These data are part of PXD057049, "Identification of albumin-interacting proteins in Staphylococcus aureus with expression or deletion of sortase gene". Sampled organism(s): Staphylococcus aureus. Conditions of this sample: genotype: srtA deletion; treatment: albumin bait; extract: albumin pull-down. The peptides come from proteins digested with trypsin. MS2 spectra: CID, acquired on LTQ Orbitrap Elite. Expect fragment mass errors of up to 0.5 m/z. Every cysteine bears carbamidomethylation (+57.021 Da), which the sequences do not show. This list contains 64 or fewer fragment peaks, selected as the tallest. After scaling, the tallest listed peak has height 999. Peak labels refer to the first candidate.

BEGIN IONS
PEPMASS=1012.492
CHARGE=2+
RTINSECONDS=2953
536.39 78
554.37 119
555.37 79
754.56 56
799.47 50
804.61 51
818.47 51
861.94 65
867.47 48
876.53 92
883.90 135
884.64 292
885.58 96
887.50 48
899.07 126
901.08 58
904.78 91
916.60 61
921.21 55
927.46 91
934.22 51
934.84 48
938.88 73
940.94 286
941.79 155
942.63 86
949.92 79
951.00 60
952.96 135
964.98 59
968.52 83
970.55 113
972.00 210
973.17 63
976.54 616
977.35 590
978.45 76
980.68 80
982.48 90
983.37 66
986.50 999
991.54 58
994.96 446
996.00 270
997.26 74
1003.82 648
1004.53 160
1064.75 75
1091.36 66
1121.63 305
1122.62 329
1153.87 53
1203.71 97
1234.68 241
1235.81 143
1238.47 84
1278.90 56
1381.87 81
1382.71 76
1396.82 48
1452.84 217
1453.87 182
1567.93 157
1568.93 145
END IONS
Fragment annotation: y9 = 1121.63, y10 = 1234.68, y11 = 1381.87, y12 = 1452.84, y13 = 1567.93, y4-H2O = 536.39, y4 or b5-H2O = 554.37, parent-H2O²⁺ = 1003.82, y10 M+1 = 1235.81, y11 M+1 = 1382.71, y12 M+1 = 1453.87, y13 M+1 = 1568.93
Best hit: QEAKDAFLGSFLYEYSR, probability 99%
Modified residues: none
Molecular formula: C93H134N22O29
Calculated mass: 2022.9687 Da
Explained intensity: 24%
Protein: Albumin (ALB, P02769)
Protein positions: 343-359
Protein's organism: Bos taurus
Cleavage: one end was not made by the enzyme